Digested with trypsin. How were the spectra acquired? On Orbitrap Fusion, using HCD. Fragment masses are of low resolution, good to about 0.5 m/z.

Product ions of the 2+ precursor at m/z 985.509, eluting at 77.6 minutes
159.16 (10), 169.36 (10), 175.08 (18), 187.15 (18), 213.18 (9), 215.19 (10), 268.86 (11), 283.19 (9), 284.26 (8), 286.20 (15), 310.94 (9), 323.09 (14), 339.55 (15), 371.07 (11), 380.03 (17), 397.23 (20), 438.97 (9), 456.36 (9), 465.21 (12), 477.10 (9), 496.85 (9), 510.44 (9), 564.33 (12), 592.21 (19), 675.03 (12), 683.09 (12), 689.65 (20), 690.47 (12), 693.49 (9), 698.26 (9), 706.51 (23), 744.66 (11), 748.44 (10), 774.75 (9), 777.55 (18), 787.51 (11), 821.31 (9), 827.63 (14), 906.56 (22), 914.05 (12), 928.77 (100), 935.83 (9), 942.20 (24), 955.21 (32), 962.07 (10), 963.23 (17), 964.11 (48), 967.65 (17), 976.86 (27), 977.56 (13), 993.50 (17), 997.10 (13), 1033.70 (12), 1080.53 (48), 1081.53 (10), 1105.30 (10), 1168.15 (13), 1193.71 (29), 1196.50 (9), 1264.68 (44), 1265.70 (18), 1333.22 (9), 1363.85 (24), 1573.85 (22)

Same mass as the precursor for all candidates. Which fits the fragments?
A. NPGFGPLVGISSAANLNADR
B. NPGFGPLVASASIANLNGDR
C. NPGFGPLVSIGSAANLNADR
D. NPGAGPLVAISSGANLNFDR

The answer is NPGAGPLVAISSGANLNFDR, option D.

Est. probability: 99%
Interpreted peaks:
175.08 → y1
906.56 → y8
993.50 → y9
1080.53 → y10
1193.71 → y11
1264.68 → y12
1363.85 → y13
1573.85 → y15
787.51 → y15++
928.77 → y19++
397.23 → b5
706.51 → b8
777.55 → b9
977.56 → b11
323.09 → b4-NH3
380.03 → b5-NH3
477.10 → b6-NH3
976.86 → precursor-H2O++
1081.53 → y10 iso1
1265.70 → y12 iso1